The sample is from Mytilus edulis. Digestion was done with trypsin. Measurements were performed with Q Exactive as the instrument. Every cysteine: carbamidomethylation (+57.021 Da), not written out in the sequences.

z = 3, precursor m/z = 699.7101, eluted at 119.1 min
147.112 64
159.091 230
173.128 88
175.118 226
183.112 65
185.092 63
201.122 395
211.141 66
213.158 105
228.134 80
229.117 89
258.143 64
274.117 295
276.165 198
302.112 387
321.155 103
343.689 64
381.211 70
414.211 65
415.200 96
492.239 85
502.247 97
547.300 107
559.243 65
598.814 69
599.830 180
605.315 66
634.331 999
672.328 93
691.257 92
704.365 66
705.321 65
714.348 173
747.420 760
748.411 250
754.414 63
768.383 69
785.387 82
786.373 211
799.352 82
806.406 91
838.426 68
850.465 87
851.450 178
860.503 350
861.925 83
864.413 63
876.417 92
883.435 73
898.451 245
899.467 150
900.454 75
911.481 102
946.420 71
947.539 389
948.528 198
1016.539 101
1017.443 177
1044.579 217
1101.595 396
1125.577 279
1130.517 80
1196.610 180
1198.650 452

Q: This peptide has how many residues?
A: Peptide length = 18 residues.

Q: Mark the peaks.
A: 175.118: y1, 547.300: y4, 634.331: y5, 747.420: y6, 860.503: y7, 947.539: y8, 1044.579: y9, 1101.595: y10, 1198.650: y11, 599.830: y11++, 228.134: b2, 786.373: b6, 899.467: b7, 173.128: internal SL-CO, 183.112: internal SL-H2O, 185.092: internal PS, 201.122: internal SL, 211.141: internal LP, 258.143: internal KE, 274.117: internal DW-CO, 302.112: internal DW, 159.091: W immonium

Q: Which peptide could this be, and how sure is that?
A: LNKEDWLPGPSLISLQMR
Confidence in the match: 0.99
Also possible: nothing close

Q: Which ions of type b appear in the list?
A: b2, b6 and b7.